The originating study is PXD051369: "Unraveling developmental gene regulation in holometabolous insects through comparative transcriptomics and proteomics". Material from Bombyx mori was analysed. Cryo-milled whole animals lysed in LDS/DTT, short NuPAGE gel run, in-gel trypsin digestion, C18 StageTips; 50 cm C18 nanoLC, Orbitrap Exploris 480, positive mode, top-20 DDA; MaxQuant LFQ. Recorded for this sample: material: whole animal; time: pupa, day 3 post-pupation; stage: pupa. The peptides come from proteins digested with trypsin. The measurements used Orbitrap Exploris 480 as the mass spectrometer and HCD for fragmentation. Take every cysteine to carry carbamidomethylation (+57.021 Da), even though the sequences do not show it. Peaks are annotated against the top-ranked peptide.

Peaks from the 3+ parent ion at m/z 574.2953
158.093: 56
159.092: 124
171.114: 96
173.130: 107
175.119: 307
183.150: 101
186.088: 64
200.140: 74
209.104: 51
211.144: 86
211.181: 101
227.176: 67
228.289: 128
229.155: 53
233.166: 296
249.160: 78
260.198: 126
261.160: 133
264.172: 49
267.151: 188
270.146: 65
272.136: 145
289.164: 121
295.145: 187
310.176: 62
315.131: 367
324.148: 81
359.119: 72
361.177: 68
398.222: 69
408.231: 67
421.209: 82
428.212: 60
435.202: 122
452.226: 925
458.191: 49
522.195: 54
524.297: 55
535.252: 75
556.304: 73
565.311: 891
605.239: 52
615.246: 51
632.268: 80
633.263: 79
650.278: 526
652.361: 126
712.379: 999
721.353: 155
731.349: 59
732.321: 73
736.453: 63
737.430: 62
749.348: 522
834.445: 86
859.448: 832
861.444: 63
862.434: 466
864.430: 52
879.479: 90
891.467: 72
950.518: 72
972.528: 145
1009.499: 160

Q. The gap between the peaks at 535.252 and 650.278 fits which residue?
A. With a residue mass of 115.027, aspartate (D) matches the gap of 115.026.

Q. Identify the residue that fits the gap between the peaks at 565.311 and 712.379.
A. Subtraction gives 147.068, which matches the residue mass of phenylalanine (F) (147.068).

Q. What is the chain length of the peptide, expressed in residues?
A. 13 amino acid residues.

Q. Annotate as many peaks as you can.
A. 158.093 [y(1)-17] | 175.119 [y(1)] | 233.166 [int. LF-28] | 261.160 [int. LF] | 264.172 [a(2)] | 267.151 [int. FF-28] | 272.136 [y(2)-17] | 289.164 [y(2)] | 295.145 [int. FF] | 359.119 [int. END] | 408.231 [int. LFF] | 421.209 [b(3)] | 435.202 [y(3)-17] | 452.226 [y(3)] | 458.191 [int. ENDV] | 535.252 [b(4)] | 565.311 [y(4)] | 632.268 [b(5)-18] | 650.278 [b(5)] | 712.379 [y(5)] | 721.353 [a(6)] | 732.321 [b(6)-17] | 749.348 [b(6)] | 859.448 [y(6)] | 862.434 [b(7)] | 972.528 [y(7)] | 1009.499 [b(8)]

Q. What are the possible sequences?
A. KYENDVLFFIYNR [0.99]

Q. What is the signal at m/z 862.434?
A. m/z 862.434: b(7), the first 7 residues (KYENDVL), charge 1+.

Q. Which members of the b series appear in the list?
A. b3, b4, b5, b6, b7 and b8.